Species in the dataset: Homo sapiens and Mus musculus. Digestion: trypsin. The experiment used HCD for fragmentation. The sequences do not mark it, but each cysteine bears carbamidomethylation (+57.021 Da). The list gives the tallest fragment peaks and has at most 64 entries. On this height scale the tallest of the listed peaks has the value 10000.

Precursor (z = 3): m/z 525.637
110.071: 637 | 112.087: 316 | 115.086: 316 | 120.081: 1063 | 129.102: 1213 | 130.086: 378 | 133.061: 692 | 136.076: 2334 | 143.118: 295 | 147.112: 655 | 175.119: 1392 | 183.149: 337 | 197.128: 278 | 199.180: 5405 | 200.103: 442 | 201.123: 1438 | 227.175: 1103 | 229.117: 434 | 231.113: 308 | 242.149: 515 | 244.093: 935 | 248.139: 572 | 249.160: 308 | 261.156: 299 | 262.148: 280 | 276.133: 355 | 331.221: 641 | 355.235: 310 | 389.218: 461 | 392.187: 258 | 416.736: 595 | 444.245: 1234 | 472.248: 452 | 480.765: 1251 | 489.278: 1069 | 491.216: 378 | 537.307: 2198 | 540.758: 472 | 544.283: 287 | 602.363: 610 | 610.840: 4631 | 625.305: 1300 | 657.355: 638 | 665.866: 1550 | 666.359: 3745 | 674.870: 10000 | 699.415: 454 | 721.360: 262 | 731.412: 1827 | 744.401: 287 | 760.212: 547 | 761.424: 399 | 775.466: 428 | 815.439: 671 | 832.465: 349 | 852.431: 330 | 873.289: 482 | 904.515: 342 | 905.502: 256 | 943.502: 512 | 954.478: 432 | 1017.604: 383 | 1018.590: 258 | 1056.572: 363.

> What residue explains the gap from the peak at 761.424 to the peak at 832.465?
Measured gap 71.041 versus residue mass 71.037: a match to alanine (A).

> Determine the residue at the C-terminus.
R = arginine.

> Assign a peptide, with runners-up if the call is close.
1. LIQFLQASITERR 0.99

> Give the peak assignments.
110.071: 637 unknown | 112.087: 316 R-NH3 immonium | 115.086: 316 unknown | 120.081: 1063 F immonium | 129.102: 1213 unknown | 130.086: 378 unknown | 133.061: 692 unknown | 136.076: 2334 unknown | 143.118: 295 unknown | 147.112: 655 unknown | 175.119: 1392 y1 | 183.149: 337 unknown | 197.128: 278 unknown | 199.180: 5405 a2 | 200.103: 442 internal QA | 201.123: 1438 internal SI | 227.175: 1103 b2 | 229.117: 434 unknown | 231.113: 308 unknown | 242.149: 515 internal IQ | 244.093: 935 unknown | 248.139: 572 internal QF-CO | 249.160: 308 unknown | 261.156: 299 unknown | 262.148: 280 unknown | 276.133: 355 internal QF | 331.221: 641 y2 | 355.235: 310 b3 | 389.218: 461 internal IQF | 392.187: 258 unknown | 416.736: 595 y7++ | 444.245: 1234 unknown | 472.248: 452 y8-NH3++ | 480.765: 1251 y8++ | 489.278: 1069 unknown | 491.216: 378 unknown | 537.307: 2198 y9++ | 540.758: 472 unknown | 544.283: 287 y4-NH3 | 602.363: 610 unknown | 610.840: 4631 y10++ | 625.305: 1300 unknown | 657.355: 638 unknown | 665.866: 1550 y11-H2O++ | 666.359: 3745 y11-NH3++ | 674.870: 10000 y11++ | 699.415: 454 unknown | 721.360: 262 unknown | 731.412: 1827 y12++ | 744.401: 287 y6-NH3 | 760.212: 547 unknown | 761.424: 399 y6 | 775.466: 428 unknown | 815.439: 671 y7-NH3 | 832.465: 349 y7 | 852.431: 330 unknown | 873.289: 482 unknown | 904.515: 342 unknown | 905.502: 256 unknown | 943.502: 512 y8-NH3 | 954.478: 432 unknown | 1017.604: 383 unknown | 1018.590: 258 unknown | 1056.572: 363 y9-NH3.

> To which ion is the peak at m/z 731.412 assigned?
The ion at m/z 731.412 is y12++, corresponding to the last 12 residues (IQFLQASITERR), charge 2+.

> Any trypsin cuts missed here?
The enzyme failed to cut after R12, giving a count of 1.